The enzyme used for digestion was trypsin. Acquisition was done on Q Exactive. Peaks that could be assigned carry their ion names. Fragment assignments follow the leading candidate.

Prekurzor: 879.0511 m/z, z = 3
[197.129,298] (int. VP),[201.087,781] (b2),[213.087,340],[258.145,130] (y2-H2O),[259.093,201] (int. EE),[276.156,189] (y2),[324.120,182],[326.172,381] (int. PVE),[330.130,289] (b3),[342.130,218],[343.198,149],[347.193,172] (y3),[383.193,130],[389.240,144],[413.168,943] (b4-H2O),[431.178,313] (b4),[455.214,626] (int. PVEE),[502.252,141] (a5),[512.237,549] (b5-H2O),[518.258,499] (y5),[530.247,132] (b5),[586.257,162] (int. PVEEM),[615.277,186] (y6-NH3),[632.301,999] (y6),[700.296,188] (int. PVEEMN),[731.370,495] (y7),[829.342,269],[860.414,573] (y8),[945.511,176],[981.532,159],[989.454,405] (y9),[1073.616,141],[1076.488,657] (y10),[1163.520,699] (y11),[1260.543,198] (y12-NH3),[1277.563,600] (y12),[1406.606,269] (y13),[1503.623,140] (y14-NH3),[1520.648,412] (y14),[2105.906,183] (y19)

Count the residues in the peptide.
24 residues in total.

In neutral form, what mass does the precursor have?
2634.131 Da, calculated as (m/z − 1.00728) × 3.

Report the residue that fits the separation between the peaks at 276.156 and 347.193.
With a residue mass of 71.037, alanine (A) matches the gap of 71.037.

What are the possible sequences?
AEETVPVEEMNENSSEEVNGNAEK
Conf.: confident
Other possibilities: none

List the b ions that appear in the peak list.
b2, b3, b4 and b5.

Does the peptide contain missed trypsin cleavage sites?
No missed sites.